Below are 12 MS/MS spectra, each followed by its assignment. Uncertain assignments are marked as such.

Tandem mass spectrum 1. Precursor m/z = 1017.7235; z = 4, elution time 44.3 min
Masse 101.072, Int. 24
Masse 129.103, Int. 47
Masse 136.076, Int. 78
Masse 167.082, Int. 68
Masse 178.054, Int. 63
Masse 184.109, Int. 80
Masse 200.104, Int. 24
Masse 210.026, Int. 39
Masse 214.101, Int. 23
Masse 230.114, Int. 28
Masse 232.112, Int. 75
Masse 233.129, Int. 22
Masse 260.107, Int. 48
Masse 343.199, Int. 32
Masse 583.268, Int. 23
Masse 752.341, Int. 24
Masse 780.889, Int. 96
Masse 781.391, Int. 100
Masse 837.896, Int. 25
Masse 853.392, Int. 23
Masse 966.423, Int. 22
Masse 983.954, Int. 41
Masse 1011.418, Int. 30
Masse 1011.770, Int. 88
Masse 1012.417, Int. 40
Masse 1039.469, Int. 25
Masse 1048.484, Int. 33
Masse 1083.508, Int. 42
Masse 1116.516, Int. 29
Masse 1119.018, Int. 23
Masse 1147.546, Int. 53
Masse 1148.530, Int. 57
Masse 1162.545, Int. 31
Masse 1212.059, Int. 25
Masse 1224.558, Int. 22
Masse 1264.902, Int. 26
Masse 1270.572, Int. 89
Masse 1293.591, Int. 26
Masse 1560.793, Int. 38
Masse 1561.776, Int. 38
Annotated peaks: 583.268 -> y4, 1116.516 -> y9, 1560.793 -> y13, 780.889 -> y13++, 837.896 -> y14++, 983.954 -> y16++, 1083.508 -> y18++, 1119.018 -> y19++, 1147.546 -> y20++, 260.107 -> b2, 1162.545 -> b30+++, 1039.469 -> y17-NH3++, 101.072 -> a1, 232.112 -> a2, 200.104 -> internal GAA, 136.076 -> Imm-Y, 781.391 -> y13++ M+1
Rank 1: QMPYFGEKEIEMYQGAAQYENPPHIYALADNMYR
ID confidence: fairly high

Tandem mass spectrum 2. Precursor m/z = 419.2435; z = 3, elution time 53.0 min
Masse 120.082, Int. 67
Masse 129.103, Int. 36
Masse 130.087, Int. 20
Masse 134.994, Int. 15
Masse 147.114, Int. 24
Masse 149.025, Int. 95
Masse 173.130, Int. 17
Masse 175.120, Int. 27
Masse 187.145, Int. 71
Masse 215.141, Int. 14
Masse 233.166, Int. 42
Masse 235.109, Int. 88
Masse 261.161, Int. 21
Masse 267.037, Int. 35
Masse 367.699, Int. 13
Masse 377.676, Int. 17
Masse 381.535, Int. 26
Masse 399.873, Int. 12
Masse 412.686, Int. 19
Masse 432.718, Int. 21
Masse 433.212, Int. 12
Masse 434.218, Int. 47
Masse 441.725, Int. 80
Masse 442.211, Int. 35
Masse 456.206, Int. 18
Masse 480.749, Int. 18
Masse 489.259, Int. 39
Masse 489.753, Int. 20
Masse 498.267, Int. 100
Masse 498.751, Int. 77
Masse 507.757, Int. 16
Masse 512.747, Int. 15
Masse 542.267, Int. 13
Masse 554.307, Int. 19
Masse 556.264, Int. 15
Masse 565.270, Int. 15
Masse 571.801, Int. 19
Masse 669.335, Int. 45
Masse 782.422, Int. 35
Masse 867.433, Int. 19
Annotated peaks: 147.114 -> y1, 261.161 -> b2, 129.103 -> y1-H2O, 130.087 -> y1-NH3, 233.166 -> a2, 120.082 -> Imm-F
Rank 1: LFLVLFFDNK
ID confidence: low

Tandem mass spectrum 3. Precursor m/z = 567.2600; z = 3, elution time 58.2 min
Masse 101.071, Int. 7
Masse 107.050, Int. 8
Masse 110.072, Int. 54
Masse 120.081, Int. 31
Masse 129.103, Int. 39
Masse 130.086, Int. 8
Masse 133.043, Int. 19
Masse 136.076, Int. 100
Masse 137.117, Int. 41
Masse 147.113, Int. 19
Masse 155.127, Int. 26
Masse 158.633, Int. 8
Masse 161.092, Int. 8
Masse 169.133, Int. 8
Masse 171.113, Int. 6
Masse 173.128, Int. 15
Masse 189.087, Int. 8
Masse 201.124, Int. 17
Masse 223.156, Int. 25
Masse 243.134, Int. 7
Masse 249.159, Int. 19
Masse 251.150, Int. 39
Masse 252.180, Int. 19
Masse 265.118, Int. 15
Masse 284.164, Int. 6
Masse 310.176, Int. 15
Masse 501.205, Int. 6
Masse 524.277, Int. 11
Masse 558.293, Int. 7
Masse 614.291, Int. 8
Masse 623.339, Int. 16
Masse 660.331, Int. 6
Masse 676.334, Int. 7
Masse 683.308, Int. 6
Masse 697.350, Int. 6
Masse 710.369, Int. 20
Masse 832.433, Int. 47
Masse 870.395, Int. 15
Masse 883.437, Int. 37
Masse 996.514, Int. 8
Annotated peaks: 147.113 -> y1, 310.176 -> y2, 524.277 -> y4, 623.339 -> y5, 710.369 -> y6, 870.395 -> y7, 501.205 -> b4, 614.291 -> b5, 129.103 -> y1-H2O, 130.086 -> y1-NH3, 683.308 -> b6-H2O, 265.118 -> a2, 110.072 -> Imm-H, 133.043 -> Imm-C(cam), 136.076 -> Imm-Y
Rank 1: YEHALSQ[Deamidated]C[Carbamidomethyl]SVDVYK
ID confidence: fairly high
Lower-ranked matches: YEHALSQC[Carbamidomethyl]SVDVYK with an M+1 precursor (very low)

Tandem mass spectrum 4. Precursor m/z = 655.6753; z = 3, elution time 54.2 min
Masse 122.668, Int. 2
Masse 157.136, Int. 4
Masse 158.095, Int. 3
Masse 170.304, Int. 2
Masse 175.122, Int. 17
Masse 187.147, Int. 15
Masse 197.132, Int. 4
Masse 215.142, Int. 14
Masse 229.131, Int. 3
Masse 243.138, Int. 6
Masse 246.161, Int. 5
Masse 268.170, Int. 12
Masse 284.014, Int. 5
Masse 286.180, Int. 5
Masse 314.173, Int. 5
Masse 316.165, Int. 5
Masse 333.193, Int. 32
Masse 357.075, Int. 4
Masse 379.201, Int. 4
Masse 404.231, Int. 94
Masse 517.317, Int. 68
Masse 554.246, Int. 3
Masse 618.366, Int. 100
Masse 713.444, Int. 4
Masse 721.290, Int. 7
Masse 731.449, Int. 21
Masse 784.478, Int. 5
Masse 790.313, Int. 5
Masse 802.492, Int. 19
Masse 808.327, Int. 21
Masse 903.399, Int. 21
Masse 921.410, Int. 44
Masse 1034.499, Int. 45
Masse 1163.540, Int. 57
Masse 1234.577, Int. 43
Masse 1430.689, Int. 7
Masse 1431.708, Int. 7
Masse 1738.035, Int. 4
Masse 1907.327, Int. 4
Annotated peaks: 175.122 -> y1, 246.161 -> y2, 333.193 -> y3, 404.231 -> y4, 517.317 -> y5, 618.366 -> y6, 731.449 -> y7, 802.492 -> y8, 721.290 -> b6, 808.327 -> b7, 921.410 -> b8, 1034.499 -> b9, 1163.540 -> b10, 1234.577 -> b11, 158.095 -> y1-NH3, 229.131 -> y2-NH3, 316.165 -> y3-NH3, 713.444 -> y7-H2O, 784.478 -> y8-H2O, 790.313 -> b7-H2O, 903.399 -> b8-H2O, 197.132 -> a2, 187.147 -> internal LT-CO, 215.142 -> internal LT, 243.138 -> internal LE, 268.170 -> internal ALT-H2O, 286.180 -> internal ALT, 314.173 -> internal LEA
Rank 1: [Gln->pyro-Glu]-QLDEDHSLLEALTLASAR
ID confidence: high

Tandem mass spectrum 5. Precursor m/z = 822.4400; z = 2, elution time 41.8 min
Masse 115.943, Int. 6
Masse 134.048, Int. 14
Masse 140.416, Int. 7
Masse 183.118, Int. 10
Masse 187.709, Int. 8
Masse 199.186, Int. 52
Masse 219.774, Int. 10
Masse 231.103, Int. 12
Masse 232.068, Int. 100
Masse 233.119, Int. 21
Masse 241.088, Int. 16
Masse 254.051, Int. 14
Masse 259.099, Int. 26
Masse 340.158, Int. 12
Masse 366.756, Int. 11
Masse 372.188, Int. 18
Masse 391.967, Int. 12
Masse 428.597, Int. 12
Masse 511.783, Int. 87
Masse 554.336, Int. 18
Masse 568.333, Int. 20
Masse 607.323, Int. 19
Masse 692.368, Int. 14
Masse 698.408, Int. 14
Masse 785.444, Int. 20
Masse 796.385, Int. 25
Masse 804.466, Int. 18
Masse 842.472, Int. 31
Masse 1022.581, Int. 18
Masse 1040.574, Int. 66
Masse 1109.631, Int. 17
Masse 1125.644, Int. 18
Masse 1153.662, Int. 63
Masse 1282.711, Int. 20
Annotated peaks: 1040.574 -> y8, 1153.662 -> y9, 372.188 -> b6-NH3++
Rank 1: M[Oxidation]ETLIRVRNPWGR
ID confidence: low

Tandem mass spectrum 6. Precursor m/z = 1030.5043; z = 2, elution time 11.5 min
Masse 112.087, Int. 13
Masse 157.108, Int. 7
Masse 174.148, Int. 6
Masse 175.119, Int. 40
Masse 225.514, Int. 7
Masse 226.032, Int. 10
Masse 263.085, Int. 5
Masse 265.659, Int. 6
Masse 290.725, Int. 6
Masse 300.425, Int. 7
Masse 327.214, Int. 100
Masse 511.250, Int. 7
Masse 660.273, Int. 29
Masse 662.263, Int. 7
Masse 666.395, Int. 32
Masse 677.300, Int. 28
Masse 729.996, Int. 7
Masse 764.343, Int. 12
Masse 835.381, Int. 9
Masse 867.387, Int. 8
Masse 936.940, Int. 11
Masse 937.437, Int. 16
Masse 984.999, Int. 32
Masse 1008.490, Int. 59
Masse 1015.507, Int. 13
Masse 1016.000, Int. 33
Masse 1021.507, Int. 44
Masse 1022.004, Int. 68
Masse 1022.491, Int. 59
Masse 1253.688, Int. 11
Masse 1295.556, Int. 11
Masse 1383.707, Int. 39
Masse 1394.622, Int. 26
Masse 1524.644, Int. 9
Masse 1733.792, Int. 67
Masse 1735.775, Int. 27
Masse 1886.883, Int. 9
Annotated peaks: 175.119 -> y1, 677.300 -> y6, 764.343 -> y7, 835.381 -> y8, 1295.556 -> y12, 1394.622 -> y13, 1733.792 -> y16, 867.387 -> y16++, 327.214 -> b3, 666.395 -> b6, 1383.707 -> b13, 157.108 -> y1-H2O, 660.273 -> y6-NH3, 936.940 -> y17-NH3++, 1021.507 -> prec-H2O++, 1022.004 -> prec-NH3++, 112.087 -> Imm-R-NH3, 937.437 -> y17-NH3++ M+1
Rank 1: AVRPIEVTQAC[Carbamidomethyl]ASPGTSC[Carbamidomethyl]R
ID confidence: fairly high

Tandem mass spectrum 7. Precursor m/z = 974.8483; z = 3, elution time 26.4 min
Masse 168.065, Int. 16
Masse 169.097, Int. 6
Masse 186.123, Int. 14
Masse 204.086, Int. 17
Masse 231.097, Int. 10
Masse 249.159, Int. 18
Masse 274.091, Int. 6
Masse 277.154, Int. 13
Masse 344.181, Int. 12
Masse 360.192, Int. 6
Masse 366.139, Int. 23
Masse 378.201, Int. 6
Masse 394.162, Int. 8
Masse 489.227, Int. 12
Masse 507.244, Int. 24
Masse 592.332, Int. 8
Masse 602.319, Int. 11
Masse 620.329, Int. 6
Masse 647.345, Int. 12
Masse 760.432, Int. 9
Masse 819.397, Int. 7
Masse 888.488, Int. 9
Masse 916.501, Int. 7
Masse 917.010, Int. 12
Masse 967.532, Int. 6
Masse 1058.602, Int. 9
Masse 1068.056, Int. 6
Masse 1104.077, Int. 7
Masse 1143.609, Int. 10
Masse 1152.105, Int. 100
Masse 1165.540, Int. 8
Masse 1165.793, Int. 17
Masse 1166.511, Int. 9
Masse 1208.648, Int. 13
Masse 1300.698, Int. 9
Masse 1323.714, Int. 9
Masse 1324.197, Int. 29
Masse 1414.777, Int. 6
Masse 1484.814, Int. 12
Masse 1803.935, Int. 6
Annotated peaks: 647.345 -> y7, 760.432 -> y8, 888.488 -> y9, 1058.602 -> y11, 1300.698 -> y13, 1484.814 -> y15, 916.501 -> y18++, 1068.056 -> y21++, 1152.105 -> y23++, 1208.648 -> y24++, 277.154 -> b2, 378.201 -> b3, 507.244 -> b4, 620.329 -> b5, 360.192 -> b3-H2O, 602.319 -> b5-H2O, 249.159 -> a2, 592.332 -> a5, 169.097 -> internal PA, 231.097 -> internal TE, 344.181 -> internal TEL, 394.162 -> internal YTE, 917.010 -> y18++ M+1
Rank 1: IYTELPASDTPHLAINQGLQLSAGSVAR
ID confidence: fairly high

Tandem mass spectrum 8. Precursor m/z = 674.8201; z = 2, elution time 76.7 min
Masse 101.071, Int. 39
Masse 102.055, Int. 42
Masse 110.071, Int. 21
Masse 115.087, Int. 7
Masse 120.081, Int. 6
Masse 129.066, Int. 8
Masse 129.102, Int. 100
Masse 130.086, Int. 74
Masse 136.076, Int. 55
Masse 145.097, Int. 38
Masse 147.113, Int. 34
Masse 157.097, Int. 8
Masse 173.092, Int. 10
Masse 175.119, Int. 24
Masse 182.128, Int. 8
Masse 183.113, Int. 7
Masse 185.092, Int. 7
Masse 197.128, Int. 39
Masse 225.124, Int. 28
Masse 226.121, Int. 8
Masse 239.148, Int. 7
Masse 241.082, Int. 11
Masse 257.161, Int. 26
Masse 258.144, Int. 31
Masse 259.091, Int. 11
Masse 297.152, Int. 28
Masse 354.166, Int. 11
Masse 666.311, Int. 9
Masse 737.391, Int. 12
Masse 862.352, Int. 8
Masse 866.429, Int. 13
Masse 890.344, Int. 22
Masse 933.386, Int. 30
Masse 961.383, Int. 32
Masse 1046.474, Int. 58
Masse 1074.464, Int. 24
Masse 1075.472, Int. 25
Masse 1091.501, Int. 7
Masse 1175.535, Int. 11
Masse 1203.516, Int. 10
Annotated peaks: 147.113 -> y1, 1074.464 -> b9, 129.102 -> y1-H2O, 130.086 -> y1-NH3, 257.161 -> y2-H2O, 258.144 -> y2-NH3, 297.152 -> y5-NH3++, 666.311 -> prec-NH3++, 101.071 -> Imm-Q, 102.055 -> Imm-E, 110.071 -> Imm-H, 1075.472 -> b9 M+1
Rank 1: [Carbamyl]-MQLGEHTHPQK
ID confidence: low
Lower-ranked matches: QELEAKMDEQK (very low)

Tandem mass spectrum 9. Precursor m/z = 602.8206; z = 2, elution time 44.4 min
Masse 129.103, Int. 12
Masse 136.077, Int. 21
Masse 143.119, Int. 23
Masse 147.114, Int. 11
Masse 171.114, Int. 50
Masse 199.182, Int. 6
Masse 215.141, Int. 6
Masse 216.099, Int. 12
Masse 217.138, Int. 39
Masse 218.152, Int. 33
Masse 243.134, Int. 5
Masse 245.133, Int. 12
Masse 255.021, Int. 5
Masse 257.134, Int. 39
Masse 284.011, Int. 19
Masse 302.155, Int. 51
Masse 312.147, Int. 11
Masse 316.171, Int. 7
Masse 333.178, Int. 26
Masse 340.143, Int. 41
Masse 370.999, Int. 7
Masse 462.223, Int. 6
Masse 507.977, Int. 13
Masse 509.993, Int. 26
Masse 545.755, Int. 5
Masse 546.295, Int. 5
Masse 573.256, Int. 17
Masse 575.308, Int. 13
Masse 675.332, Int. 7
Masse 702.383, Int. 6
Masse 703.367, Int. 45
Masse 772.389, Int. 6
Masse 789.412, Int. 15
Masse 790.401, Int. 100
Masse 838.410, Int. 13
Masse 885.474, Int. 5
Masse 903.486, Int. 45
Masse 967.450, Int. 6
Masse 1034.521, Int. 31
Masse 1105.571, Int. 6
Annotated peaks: 147.114 -> y1, 218.152 -> y2, 333.178 -> y3, 462.223 -> y4, 575.308 -> y5, 703.367 -> y7, 790.401 -> y8, 903.486 -> y9, 1034.521 -> y10, 1105.571 -> y11, 171.114 -> b2, 302.155 -> b3, 129.103 -> y1-H2O, 772.389 -> y8-H2O, 885.474 -> y9-H2O, 143.119 -> a2, 215.141 -> internal LE-CO, 216.099 -> internal SGA, 217.138 -> internal ML-CO, 243.134 -> internal LE, 245.133 -> internal ML, 316.171 -> internal AML
Rank 1: VAMLSGALEN[Deamidated]AK
ID confidence: high

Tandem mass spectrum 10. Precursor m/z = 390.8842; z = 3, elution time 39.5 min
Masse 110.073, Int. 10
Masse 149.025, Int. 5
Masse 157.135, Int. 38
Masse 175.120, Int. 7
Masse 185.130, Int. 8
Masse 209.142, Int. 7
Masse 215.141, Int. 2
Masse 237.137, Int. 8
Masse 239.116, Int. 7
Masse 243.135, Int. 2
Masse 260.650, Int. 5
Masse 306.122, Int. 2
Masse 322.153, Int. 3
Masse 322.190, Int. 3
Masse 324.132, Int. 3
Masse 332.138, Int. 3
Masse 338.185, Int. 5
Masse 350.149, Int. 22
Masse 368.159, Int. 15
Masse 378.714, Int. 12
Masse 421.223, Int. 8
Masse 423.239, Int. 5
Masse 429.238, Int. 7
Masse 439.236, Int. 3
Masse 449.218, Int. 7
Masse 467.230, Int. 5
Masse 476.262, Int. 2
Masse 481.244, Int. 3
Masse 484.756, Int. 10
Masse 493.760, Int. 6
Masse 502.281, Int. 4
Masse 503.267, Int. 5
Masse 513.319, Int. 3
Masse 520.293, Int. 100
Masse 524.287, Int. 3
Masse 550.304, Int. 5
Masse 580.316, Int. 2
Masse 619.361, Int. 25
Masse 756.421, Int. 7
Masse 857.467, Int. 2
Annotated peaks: 175.120 -> y1, 322.190 -> y2, 423.239 -> y3, 520.293 -> y4, 260.650 -> y4++, 619.361 -> y5, 756.421 -> y6, 378.714 -> y6++, 857.467 -> y7, 429.238 -> y7++, 493.760 -> y8++, 550.304 -> y9++, 185.130 -> b2, 502.281 -> y4-H2O, 503.267 -> y4-NH3, 484.756 -> y8-H2O++, 157.135 -> a2, 209.142 -> internal HV-CO, 215.141 -> internal LQ[Deamidated]-CO, 237.137 -> internal HV, 239.116 -> internal TH, 243.135 -> internal LQ[Deamidated], 338.185 -> internal THV, 350.149 -> internal Q[Deamidated]TH-H2O, 368.159 -> internal Q[Deamidated]TH, 467.230 -> internal Q[Deamidated]THV, 481.244 -> internal LQ[Deamidated]TH, 110.073 -> Imm-H
Rank 1: ALQ[Deamidated]THVPTFR
ID confidence: high

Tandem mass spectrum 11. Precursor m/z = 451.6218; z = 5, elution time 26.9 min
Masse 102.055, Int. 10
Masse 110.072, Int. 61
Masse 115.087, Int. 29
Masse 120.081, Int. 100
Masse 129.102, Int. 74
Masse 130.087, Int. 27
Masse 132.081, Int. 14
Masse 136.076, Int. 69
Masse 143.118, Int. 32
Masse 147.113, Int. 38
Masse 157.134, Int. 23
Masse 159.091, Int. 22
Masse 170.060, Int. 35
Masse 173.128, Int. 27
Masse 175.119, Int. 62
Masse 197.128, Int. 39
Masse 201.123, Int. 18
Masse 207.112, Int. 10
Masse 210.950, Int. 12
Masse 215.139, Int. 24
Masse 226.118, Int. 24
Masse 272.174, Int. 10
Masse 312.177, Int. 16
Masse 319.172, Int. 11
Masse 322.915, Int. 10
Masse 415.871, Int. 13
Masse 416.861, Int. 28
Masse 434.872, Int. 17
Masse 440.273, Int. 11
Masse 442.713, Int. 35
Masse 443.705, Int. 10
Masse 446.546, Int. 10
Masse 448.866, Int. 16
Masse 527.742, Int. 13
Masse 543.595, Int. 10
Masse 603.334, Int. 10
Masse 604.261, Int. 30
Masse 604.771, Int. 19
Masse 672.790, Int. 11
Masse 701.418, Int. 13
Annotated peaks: 175.119 -> y1, 312.177 -> y2, 440.273 -> y3, 603.334 -> y4, 604.261 -> y8++, 672.790 -> y9++, 448.866 -> y9+++, 102.055 -> a1, 215.139 -> a2, 226.118 -> internal PQ, 110.072 -> Imm-H, 120.081 -> Imm-F, 136.076 -> Imm-Y
Rank 1: ELPQASGLLHHC[Carbamidomethyl]C[Carbamidomethyl]FYKHR with an M+1 precursor
ID confidence: fairly high

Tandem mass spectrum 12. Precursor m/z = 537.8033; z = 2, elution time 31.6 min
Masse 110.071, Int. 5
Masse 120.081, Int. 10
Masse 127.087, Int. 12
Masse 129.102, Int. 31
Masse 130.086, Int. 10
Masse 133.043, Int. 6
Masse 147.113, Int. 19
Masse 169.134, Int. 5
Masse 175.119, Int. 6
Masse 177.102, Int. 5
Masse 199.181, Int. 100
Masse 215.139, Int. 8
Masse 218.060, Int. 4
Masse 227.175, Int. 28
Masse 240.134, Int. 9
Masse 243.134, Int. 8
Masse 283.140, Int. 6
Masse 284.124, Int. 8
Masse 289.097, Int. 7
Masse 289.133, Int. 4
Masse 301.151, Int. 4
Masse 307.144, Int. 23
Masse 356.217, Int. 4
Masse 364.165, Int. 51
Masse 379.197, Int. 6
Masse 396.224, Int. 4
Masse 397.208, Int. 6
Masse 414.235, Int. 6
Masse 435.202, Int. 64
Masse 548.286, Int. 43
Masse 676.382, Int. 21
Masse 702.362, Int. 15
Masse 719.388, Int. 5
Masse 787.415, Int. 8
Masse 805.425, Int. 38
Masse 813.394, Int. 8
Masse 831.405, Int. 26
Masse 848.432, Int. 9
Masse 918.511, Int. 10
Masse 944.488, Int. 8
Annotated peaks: 147.113 -> y1, 307.144 -> y2, 364.165 -> y3, 435.202 -> y4, 548.286 -> y5, 676.382 -> y6, 805.425 -> y7, 918.511 -> y8, 130.086 -> y1-NH3, 289.133 -> y2-H2O, 787.415 -> y7-H2O, 129.102 -> a1, 215.139 -> internal LE-CO, 218.060 -> internal GC[Carbamidomethyl], 243.134 -> internal LE, 289.097 -> internal AGC[Carbamidomethyl], 133.043 -> Imm-C(cam)
Rank 1: [Carbamyl]-LLEKLAGC[Carbamidomethyl]K
ID confidence: high

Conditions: This one is from Homo sapiens. The peptides come from proteins digested with trypsin. Dissociation method: HCD.